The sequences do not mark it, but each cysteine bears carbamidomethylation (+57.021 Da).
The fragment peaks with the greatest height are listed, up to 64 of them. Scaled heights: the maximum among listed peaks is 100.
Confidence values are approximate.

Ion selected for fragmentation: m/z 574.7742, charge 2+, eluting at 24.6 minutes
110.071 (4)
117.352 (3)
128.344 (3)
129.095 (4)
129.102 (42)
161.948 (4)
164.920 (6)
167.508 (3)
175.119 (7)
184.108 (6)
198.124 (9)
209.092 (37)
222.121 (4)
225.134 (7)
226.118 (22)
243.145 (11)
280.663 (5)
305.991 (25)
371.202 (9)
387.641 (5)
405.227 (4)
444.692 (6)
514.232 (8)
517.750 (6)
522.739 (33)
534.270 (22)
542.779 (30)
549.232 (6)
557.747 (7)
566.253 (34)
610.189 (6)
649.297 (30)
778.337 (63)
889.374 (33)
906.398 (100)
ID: NKQEDEVMR
Confidence: firm, 99%
Mods: none; Precursor mass error: +4.1 ppm; Cleavages seen: 7 of 8; Taxon: Homo sapiens; Observed mass: 1147.534 Da
Assignments:
y1 175.119
b2-H2O 225.134
b2-NH3 226.118
b2 243.145
b3 371.202
y3 405.227
y8²⁺ 517.750
y4 534.270
precursor-NH3²⁺ 566.253
y5 649.297
y6 778.337
y7-NH3 889.374
y7 906.398

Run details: Sample organism: Homo sapiens. Fragment ions were generated by HCD.